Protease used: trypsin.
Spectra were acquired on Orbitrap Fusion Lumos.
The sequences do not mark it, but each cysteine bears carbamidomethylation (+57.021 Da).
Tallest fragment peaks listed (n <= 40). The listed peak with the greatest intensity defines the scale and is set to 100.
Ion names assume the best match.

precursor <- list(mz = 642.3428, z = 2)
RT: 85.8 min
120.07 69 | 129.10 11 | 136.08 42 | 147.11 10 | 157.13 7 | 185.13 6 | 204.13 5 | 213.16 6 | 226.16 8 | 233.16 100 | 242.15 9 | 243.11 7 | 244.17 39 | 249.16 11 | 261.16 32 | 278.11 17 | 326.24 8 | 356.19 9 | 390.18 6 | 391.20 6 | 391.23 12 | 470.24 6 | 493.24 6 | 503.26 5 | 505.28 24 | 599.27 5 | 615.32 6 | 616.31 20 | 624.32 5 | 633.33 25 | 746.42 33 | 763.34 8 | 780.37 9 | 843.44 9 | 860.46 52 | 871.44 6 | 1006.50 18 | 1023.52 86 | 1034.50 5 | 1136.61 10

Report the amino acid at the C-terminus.
Lysine, i.e. K.

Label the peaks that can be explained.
{"y1-H2O": 129.10, "imm. Y": 136.08, "y1": 147.11, "y2-H2O": 226.16, "a2": 233.16, "internal LQ": 242.15, "internal QN": 243.11, "y2": 244.17, "b2": 261.16, "internal YN": 278.11, "internal NLQ": 356.19, "internal QNF": 390.18, "internal LYN": 391.20, "y3": 391.23, "internal NLQN": 470.24, "internal LQNF": 503.26, "y4": 505.28, "y5-NH3": 616.31, "y5": 633.33, "y6": 746.42, "y7-NH3": 843.44, "y7": 860.46, "y8-NH3": 1006.50, "y8": 1023.52, "y9": 1136.61}

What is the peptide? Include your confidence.
FLYNLQNFPK
How sure: near certain, 99%

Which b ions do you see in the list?
b2.

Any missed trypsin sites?
Zero.

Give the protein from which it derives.
Uncharacterized protein (g.40565, A0A1B6EX97, Cuerna arida), residues 408 to 417.